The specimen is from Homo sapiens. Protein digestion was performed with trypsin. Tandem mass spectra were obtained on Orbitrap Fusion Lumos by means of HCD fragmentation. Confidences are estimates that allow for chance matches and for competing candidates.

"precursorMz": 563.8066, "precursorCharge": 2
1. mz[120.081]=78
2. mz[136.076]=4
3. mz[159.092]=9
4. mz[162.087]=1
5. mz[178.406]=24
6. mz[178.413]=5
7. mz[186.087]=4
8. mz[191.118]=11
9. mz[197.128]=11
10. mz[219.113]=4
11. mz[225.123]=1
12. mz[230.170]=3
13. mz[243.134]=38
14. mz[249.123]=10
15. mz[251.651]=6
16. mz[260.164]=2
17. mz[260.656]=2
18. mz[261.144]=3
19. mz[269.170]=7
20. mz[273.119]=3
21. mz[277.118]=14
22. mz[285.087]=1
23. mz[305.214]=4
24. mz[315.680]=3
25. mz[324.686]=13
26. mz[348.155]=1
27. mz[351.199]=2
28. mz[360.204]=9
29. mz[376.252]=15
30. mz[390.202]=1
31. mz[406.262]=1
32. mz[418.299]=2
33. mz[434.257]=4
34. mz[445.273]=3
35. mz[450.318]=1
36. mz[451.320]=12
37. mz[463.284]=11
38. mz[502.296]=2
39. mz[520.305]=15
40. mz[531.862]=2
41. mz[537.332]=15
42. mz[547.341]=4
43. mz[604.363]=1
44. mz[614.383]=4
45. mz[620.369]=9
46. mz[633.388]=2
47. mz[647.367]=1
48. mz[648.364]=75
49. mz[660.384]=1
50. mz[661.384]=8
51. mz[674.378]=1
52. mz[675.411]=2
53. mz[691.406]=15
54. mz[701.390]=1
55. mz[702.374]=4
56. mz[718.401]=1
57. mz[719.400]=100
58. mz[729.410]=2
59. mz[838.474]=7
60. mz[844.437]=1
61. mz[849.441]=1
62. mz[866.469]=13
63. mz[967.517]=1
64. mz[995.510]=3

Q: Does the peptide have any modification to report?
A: Yes, the peptide has a TMTpro tag on the N-terminus.

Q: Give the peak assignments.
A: y2 +EL at 261.144, b1 +(tmtpro)-A at 376.252, b2 +S at 463.284, b3 +G at 520.305, b4 +Q at 648.364, b5 +A at 719.400, b6 +F at 866.469, b7 +E at 995.510, y2-H2O at 243.134, y3-H2O at 390.202, b2-H2O at 445.273, b3-H2O at 502.296, b5-H2O at 701.390, b5-NH3 at 702.374, b6-NH3 at 849.441, a4 at 620.369, a5 at 691.406, a6 at 838.474, a7 at 967.517, GQ internal at 186.087, AF-CO internal at 191.118, AF internal at 219.113, FE-CO internal at 249.123, SGQ internal at 273.119, FE internal at 277.118, AFE internal at 348.155, imm F at 120.081, whole tag at 305.214

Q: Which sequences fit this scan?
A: (tmtpro)-ASGQAFEL
Confidence in the match: secure
Could also be: none found

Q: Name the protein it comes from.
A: Stathmin (STMN1, P16949), residues 15 to 22; the same sequence is also encoded elsewhere (other genes: 1).

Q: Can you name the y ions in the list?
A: y2.

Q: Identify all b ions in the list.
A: b1, b2, b3, b4, b5, b6 and b7.

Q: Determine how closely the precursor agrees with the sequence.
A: By calculation the m/z is 563.8068, which means an error of -0.4 ppm.